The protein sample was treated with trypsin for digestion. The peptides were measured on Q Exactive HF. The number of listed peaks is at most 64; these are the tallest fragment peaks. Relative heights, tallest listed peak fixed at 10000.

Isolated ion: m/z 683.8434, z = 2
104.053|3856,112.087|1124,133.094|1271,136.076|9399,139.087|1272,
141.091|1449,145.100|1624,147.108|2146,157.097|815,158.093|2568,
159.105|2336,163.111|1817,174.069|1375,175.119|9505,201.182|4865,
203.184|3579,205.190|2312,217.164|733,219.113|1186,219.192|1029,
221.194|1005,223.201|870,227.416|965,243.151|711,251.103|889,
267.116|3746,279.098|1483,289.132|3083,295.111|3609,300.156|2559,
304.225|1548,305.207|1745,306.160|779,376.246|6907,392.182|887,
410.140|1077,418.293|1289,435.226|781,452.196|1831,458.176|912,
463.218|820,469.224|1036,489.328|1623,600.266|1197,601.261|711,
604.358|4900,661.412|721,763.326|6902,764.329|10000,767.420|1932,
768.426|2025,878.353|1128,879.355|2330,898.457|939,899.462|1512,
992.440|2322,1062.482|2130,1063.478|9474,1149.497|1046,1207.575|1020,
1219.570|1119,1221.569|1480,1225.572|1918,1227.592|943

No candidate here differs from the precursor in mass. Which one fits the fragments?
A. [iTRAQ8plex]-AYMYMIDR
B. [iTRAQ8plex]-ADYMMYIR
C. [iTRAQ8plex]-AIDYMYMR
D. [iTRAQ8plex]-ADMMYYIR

The answer is C.

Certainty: 0.99
Peak assignments: 175.119 (y1); 136.076 (immonium Y); 376.246 (b1); 763.326 (y5); 604.358 (b3); 104.053 (immonium M); 289.132 (y2-17); 158.093 (y1-17); 767.420 (b4); 452.196 (y3-17); 489.328 (b2); 600.266 (y4); 878.353 (y6); 112.087 (immonium R-17); 410.140 (internal DYM); 469.224 (y3); 898.457 (b5); 458.176 (internal YMY); 392.182 (internal IDY); 306.160 (y2)